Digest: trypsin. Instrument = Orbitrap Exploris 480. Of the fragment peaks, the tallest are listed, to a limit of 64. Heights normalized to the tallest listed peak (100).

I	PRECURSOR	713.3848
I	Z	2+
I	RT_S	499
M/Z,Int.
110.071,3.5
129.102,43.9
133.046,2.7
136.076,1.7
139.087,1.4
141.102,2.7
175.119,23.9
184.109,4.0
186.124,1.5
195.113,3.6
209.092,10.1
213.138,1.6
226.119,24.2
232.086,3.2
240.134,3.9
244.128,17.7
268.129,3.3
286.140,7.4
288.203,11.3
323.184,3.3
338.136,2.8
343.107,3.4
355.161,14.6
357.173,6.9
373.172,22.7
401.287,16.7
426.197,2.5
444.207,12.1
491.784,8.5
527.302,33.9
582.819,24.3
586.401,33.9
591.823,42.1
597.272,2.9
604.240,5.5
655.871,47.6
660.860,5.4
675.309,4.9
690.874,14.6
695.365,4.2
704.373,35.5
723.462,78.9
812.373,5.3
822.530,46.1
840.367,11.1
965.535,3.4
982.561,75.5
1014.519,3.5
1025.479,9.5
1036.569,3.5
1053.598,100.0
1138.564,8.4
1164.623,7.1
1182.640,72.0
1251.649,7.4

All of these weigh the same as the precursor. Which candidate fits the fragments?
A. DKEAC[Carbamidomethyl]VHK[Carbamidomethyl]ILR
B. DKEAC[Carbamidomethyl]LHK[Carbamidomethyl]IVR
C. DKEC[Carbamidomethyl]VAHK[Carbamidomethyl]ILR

Chosen: A (DKEAC[Carbamidomethyl]VHK[Carbamidomethyl]ILR).

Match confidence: strong
Labelled peaks: imm(H) (110.071), y1 (175.119), b2-H2O (226.119), b2 (244.128), y2 (288.203), internal-HK[Carbamidomethyl] (323.184), b3-H2O (355.161), b3 (373.172), y3 (401.287), b4-H2O (426.197), b4 (444.207), y7(2+) (491.784), y8(2+) (527.302), y9-H2O(2+) (582.819), y4 (586.401), y9(2+) (591.823), b5 (604.240), y10(2+) (655.871), prec-H2O(2+) (704.373), y5 (723.462), a7 (812.373), y6 (822.530), b7 (840.367), y7-NH3 (965.535), y7 (982.561), b8 (1025.479), y8-NH3 (1036.569), y8 (1053.598), b9 (1138.564), y9-H2O (1164.623), y9 (1182.640), b10 (1251.649)